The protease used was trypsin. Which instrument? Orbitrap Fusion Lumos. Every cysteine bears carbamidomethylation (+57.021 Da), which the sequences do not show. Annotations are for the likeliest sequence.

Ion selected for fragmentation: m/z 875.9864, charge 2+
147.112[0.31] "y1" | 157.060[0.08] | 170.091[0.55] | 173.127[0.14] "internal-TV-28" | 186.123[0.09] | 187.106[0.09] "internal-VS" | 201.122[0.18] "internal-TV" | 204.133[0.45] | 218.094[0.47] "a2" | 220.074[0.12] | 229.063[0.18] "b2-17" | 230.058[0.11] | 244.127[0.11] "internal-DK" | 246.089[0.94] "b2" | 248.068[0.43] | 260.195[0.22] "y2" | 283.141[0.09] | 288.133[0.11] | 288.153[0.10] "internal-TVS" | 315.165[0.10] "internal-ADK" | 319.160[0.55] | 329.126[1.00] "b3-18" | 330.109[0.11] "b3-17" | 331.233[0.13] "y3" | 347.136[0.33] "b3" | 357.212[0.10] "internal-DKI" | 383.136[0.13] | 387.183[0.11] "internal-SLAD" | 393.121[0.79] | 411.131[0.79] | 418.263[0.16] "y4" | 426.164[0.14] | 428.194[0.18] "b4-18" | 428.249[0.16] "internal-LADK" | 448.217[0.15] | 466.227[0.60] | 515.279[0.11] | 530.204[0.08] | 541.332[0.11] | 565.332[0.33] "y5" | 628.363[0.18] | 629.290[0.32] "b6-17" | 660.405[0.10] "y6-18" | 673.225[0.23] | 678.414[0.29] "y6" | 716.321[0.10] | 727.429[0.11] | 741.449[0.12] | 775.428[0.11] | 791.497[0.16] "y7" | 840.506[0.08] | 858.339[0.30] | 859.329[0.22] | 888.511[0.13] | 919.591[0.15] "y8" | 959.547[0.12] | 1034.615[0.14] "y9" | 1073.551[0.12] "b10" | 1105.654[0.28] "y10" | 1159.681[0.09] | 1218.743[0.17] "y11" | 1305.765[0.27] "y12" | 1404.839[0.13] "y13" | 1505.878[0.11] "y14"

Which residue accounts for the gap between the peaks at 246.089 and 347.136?
With a residue mass of 101.048, threonine (T) matches the gap of 101.047.

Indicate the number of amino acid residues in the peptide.
A total of 16 residues.

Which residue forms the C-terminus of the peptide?
K, lysine.

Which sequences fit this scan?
{"NMTVSLADKIIFSAIK": "99%"}

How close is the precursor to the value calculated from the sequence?
A theoretical m/z of 875.9922 puts the error at -6.6 ppm.

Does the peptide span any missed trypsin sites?
Missed cleavages: 1; C-terminal to K9.

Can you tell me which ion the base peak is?
mz=329.126; ion=b3-18; description=the first 3 residues (NMT), charge 1+ after loss of water